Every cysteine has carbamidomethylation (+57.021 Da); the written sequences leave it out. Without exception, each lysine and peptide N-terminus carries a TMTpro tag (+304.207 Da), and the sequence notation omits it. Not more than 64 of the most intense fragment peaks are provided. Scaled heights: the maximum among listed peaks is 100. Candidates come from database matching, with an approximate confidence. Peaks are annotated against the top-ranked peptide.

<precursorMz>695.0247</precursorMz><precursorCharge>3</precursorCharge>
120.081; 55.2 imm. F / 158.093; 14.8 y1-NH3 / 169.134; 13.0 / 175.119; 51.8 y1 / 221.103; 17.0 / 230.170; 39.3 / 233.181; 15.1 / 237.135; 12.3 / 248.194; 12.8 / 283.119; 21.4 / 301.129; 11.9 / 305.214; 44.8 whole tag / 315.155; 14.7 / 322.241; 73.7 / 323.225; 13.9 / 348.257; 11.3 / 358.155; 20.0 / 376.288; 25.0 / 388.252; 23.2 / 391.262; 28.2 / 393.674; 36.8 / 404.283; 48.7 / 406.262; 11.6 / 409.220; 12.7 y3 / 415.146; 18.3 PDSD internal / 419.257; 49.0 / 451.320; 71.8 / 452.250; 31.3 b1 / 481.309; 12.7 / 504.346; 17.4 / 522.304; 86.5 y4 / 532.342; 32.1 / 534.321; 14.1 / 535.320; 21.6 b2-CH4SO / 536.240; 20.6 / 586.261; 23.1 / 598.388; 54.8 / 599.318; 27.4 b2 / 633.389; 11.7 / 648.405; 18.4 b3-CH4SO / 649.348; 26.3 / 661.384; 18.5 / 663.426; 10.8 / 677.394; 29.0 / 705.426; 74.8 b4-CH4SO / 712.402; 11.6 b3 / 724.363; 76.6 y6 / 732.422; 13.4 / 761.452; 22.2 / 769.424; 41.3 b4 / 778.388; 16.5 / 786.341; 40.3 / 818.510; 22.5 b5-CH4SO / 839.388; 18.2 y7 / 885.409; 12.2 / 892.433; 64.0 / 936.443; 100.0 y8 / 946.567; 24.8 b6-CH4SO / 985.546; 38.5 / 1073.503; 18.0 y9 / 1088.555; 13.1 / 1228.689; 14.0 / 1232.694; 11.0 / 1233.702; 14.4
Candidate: M[+15.9949]FLGIQHPDSDISFR
Confidence: very high
Other possibilities: -
PTMs: oxidation on M1
Formula: C87[13C]7H144N22[15N]2O27S
Calculated monoisotopic mass: 2082.0529 Da
Precursor mass error: -0.3 ppm
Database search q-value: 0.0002
Taxon: Rattus norvegicus
Neutral mass: 2082.052 Da
Residues whose order the peaks leave open: I5-Q6, S10-D11, S13-F14

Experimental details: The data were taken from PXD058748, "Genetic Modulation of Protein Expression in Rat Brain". In terms of species, the sample is from Rattus norvegicus. Sample details: material: whole brain. enzyme=trypsin. The peptide ions were fragmented by HCD; the mass spectrometer was Orbitrap Fusion.